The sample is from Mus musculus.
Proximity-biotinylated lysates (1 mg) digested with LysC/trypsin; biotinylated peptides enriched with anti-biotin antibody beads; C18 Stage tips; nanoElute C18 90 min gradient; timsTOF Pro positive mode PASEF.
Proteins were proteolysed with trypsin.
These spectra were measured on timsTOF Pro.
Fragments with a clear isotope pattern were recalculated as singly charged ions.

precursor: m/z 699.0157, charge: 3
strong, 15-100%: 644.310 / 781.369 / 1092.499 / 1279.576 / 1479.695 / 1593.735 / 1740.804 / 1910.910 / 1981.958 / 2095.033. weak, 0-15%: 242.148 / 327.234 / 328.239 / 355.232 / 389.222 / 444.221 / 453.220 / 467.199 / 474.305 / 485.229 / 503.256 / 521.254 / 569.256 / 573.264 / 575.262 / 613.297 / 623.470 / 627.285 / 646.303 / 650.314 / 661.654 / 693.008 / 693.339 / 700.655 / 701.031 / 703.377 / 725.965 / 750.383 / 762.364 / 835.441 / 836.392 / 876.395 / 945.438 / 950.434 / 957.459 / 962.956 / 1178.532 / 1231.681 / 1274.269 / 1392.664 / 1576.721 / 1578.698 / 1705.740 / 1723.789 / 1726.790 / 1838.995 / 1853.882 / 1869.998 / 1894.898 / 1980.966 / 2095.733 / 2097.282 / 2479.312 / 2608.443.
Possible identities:
#1 LAGLFNSITSFYHPSNNGR (confident, 99%)
Modified residues: none
Molecular formula: C94H139N27O28
Calculated mass: 2094.0283 Da
Bond coverage: 11 of 18
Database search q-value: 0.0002
Protein: Proteasome activator complex subunit 4 (Psme4, Q5SSW2)
Taxon: Mus musculus
Specificity: one end was not made by the enzyme
Order not shown by the fragments: S10-Y12, P14-R19
Matched peaks: 242.148: b3, 355.232: b4, 627.285: y6-NH3, 644.310: y6, 693.008: precursor-H2O³⁺, 693.339: precursor-NH3³⁺, 703.377: b7, 781.369: y7, 1178.532: y10, 1279.576: y11, 1392.664: y12, 1479.695: y13, 1576.721: y14-NH3, 1593.735: y14, 1723.789: y15-NH3, 1740.804: y15, 1853.882: y16, 1910.910: y17, 1981.958: y18, 2095.033: precursor